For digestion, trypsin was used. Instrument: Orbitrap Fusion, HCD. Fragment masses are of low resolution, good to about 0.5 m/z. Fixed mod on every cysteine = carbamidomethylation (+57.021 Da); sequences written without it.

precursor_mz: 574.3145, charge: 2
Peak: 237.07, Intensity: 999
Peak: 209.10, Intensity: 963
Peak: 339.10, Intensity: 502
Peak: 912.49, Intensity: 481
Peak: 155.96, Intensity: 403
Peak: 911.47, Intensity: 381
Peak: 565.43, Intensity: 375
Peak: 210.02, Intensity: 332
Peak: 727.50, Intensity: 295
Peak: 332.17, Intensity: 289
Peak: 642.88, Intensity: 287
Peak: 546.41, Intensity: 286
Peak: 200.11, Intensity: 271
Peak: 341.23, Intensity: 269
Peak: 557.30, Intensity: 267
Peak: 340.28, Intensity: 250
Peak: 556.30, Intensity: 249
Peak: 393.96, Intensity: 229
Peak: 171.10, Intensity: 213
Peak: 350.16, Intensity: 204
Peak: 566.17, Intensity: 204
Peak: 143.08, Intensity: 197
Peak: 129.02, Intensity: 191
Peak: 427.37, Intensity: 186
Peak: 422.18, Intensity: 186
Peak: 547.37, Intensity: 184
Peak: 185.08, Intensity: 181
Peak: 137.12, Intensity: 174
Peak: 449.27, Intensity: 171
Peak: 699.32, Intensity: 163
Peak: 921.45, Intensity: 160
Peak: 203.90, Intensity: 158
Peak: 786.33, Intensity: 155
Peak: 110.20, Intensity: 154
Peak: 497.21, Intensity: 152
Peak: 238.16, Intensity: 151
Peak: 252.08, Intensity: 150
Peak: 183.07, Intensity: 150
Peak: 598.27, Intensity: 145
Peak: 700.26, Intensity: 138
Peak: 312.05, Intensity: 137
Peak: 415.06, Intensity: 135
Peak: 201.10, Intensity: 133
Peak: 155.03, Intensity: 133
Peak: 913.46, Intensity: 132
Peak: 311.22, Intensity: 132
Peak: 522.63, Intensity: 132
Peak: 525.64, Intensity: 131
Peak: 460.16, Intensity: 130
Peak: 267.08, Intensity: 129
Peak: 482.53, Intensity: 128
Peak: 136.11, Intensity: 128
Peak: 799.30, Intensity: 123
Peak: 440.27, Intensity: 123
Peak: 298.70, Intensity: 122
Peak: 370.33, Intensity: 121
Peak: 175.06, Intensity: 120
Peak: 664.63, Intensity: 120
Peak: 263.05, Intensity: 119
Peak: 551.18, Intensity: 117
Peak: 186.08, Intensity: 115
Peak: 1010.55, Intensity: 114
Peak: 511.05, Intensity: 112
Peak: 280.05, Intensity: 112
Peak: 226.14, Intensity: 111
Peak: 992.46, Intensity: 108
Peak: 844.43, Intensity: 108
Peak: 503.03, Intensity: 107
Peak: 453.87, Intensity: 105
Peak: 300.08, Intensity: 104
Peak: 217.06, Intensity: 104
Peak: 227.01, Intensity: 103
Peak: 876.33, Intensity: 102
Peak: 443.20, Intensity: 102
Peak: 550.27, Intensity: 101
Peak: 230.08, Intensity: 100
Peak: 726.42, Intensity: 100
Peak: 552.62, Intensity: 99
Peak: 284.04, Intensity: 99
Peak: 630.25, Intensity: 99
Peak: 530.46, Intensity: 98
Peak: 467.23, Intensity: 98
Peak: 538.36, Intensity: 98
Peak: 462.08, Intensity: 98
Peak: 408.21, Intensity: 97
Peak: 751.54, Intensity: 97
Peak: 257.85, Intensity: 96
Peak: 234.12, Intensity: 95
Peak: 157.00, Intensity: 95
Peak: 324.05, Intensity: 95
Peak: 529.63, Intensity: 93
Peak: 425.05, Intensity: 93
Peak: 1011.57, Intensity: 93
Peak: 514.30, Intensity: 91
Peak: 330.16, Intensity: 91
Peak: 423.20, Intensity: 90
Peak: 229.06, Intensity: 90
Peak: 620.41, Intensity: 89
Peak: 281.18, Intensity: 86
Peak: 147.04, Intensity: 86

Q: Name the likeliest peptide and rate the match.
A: HVIVTTGVGQH
Reliability: 0.99

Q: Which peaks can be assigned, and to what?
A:
y1	155.96
a2	209.10
b2	237.07
y2-NH3	267.08
y2	284.04
y3-NH3	324.05
b3-H2O	332.17
y3 or y7-H2O 2+	341.23
b3	350.16
y4-H2O	422.18
y4	440.27
b4	449.27
y5	497.21
b5	550.27
parent-H2O 2+	565.43
y6	598.27
y7	699.32
y9	911.47
b10	992.46
y10	1010.55
y10 M+1	1011.57